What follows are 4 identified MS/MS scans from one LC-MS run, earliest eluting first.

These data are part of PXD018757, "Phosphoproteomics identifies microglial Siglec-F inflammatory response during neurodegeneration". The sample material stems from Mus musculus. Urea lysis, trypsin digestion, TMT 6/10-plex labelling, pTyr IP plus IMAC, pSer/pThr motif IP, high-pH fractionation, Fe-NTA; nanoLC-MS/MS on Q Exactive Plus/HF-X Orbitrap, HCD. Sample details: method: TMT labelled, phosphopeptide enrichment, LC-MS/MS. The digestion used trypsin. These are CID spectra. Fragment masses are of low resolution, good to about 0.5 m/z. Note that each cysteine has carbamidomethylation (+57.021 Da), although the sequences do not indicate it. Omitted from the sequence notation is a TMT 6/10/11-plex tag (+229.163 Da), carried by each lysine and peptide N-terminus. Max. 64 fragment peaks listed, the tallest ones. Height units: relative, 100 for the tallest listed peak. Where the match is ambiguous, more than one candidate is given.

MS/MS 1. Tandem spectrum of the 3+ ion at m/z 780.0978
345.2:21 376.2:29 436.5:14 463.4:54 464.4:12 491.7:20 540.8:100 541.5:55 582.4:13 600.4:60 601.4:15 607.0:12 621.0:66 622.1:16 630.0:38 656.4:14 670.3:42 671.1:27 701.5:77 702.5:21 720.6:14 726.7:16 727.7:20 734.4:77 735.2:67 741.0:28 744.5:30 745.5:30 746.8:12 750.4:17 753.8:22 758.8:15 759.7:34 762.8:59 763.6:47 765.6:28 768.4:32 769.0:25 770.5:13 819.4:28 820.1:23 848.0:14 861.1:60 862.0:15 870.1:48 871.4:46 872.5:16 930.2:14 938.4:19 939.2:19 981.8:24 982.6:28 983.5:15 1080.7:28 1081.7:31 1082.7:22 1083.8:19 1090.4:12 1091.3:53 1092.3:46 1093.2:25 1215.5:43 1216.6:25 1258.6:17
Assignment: KYNTDCVQGLTHSK, probability 0.99
Monoisotopic mass: 2337.2720 Da; Source protein: Sodium/potassium-transporting ATPase subunit alpha-3 (Atp1a3, Q6PIC6); Neutral mass: 2337.272 Da
Ion assignments: {"y1": 376.2, "y2": 463.4, "y3": 600.4, "y4": 701.5, "y6": 871.4, "y6++": 436.5, "y9": 1258.6, "y9++": 630.0, "b2": 750.4, "b5": 1080.7, "b7++": 670.3, "b8++": 734.4, "b9++": 762.8, "b10++": 819.4, "b11++": 870.1, "b12++": 938.4, "y3-H2O": 582.4, "b11-H2O++": 861.1, "y2 isotope": 464.4, "y3 isotope": 601.4, "y4 isotope": 702.5, "y6 isotope": 872.5}

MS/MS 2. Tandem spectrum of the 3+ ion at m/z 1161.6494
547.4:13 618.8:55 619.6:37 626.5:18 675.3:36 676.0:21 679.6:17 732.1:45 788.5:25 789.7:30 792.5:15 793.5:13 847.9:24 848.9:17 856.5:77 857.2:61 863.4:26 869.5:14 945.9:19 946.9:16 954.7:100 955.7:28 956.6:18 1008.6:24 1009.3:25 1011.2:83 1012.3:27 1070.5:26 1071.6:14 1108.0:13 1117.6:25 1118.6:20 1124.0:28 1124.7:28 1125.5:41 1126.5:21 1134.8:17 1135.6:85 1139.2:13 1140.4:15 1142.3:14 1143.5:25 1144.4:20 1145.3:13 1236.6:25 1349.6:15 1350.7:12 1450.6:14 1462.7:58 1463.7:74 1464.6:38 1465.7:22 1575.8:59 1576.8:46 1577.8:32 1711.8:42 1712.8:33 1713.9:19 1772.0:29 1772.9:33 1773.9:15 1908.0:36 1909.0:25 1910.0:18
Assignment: HIAQLAGNSDLILPVPAFNVINGGSHAGNK, probability 0.90
Monoisotopic mass: 3481.9200 Da; Source protein: Gamma-enolase (Eno2, P17183); Neutral mass: 3481.926 Da
Ion assignments: {"y9": 1070.5, "y15": 1711.8, "y15++": 856.5, "y17": 1908.0, "y17++": 954.7, "y18++": 1011.2, "y20++": 1124.0, "b5": 792.5, "b6": 863.4, "b10": 1236.6, "b10++": 618.8, "b11": 1349.6, "b11++": 675.3, "b12": 1462.7, "b12++": 732.1, "b13": 1575.8, "b13++": 788.5, "b15": 1772.0, "y15-NH3++ or y15-H2O++": 847.9, "y9 isotope": 1071.6, "b11 isotope": 1350.7, "b13 isotope": 1576.8, "y15 isotope": 1712.8, "b15 isotope": 1772.9, "y17 isotope": 1909.0}

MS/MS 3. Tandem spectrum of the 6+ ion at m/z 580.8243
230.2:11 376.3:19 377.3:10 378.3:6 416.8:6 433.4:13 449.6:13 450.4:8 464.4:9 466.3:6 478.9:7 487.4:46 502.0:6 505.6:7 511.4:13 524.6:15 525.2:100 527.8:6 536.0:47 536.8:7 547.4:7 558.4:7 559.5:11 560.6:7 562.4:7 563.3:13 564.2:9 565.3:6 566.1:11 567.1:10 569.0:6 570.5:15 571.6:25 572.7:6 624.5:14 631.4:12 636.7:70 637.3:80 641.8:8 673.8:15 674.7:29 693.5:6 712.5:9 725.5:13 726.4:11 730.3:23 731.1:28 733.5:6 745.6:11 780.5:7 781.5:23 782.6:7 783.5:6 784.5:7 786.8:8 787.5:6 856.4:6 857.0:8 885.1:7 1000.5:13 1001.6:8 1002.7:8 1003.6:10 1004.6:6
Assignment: HIADLAGNPEVILPVPAFNVINGGSHAGNK, probability 0.99
Monoisotopic mass: 3478.9091 Da; Neutral mass: 3478.902 Da
Ion assignments: {"y1": 376.3, "y3": 547.4, "y8++": 478.9, "y9++": 536.0, "y11++": 641.8, "y15++": 856.4, "y15+++": 571.6, "y17+++": 636.7, "y18+++": 674.7, "b8++": 511.4, "b10++": 624.5, "b11++": 673.8, "b15++": 885.1, "b8-H2O": 1003.6}

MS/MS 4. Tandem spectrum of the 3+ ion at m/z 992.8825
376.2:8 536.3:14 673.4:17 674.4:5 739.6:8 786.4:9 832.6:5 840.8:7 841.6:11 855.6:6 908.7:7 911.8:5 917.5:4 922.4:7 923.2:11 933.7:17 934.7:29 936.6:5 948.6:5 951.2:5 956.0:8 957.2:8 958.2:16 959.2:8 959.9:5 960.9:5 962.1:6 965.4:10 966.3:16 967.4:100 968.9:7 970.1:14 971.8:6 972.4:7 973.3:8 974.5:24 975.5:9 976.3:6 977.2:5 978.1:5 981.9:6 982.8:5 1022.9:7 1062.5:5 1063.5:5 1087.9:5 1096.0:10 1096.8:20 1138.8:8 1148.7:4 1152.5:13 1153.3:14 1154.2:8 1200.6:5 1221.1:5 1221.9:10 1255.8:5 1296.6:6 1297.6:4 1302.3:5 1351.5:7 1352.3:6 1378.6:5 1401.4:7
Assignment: RPLVLQLVNSTTEYAEFLHCK, probability 0.99
Monoisotopic mass: 2975.6308 Da; Source protein: Dynamin-1 (Dnm1, P39053); Neutral mass: 2975.626 Da
Ion assignments: {"y1": 376.2, "y2": 536.3, "y3": 673.4, "y4": 786.4, "y5": 933.7, "y6": 1062.5, "y8": 1296.6, "b6": 936.6, "b8": 1148.7, "b14++": 922.4, "b15++": 958.2, "b17++": 1096.0, "b18++": 1152.5, "b19++": 1221.1, "a6": 908.7, "y3 isotope": 674.4, "y8 isotope": 1297.6}